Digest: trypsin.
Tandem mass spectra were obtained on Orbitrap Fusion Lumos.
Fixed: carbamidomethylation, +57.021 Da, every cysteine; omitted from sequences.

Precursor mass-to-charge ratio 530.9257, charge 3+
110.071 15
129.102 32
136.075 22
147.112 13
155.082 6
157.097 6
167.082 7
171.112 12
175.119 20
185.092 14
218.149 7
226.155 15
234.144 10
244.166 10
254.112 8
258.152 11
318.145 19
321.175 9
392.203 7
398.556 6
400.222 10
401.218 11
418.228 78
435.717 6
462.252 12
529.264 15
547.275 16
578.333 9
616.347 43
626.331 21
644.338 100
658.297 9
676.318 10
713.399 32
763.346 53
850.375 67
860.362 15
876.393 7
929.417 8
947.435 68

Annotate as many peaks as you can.
147.11 is y1+, 234.14 is y2+, 321.18 is y3+, 418.23 is y4+, 547.28 is y5+, 676.32 is y6+, 763.35 is y7+, 850.38 is y8+, 947.44 is y9+, 644.34 is b6+, 129.10 is y1-H2O+, 400.22 is y4-H2O+, 529.26 is y5-H2O+, 658.30 is y6-H2O+, 929.42 is y9-H2O+, 626.33 is b6-H2O+, 171.11 is a2+, 616.35 is a6+, 155.08 is PG internal, 157.10 is PS-CO internal, 167.08 is PS-H2O internal, 185.09 is PS internal, 226.16 is PK internal, 318.15 is PGY internal, 136.08 is imm(Y)

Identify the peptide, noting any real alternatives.
TPKPGYPSSEEPSSK
Confidence in the match: 0.99

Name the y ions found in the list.
y1, y2, y3, y4, y5, y6, y7, y8 and y9.

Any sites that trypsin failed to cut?
None.

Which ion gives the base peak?
m/z 644.338 is labelled b6+, which refers to the first 6 residues (TPKPGY), charge 1+.